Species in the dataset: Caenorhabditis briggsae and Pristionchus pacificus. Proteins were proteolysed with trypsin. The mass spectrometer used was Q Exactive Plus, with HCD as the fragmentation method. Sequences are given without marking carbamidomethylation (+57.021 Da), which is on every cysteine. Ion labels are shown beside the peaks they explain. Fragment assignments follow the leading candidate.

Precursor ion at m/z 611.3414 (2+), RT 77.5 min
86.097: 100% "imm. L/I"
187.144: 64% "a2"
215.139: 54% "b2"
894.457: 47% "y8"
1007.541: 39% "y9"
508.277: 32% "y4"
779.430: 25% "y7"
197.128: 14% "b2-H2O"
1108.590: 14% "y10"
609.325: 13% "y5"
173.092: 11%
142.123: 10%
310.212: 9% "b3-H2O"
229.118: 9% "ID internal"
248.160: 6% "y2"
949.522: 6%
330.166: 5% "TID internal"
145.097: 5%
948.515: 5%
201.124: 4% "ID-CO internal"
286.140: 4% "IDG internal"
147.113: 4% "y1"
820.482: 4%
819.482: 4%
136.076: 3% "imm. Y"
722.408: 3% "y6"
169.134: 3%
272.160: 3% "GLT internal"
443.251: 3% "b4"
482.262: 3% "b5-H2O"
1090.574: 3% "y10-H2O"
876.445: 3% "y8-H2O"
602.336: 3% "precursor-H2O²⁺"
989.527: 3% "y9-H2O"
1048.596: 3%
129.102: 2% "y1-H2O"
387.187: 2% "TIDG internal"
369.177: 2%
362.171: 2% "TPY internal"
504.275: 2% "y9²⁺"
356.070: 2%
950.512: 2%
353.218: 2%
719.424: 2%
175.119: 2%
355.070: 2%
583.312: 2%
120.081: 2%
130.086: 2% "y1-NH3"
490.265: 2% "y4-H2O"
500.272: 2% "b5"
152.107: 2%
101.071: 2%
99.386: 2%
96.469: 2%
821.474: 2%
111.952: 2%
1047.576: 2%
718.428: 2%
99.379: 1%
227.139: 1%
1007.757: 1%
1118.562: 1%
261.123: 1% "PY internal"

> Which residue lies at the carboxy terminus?
Lysine, written K.

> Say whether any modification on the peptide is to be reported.
No, nothing to report.

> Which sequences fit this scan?
1. ITIDGLTPYTK 99%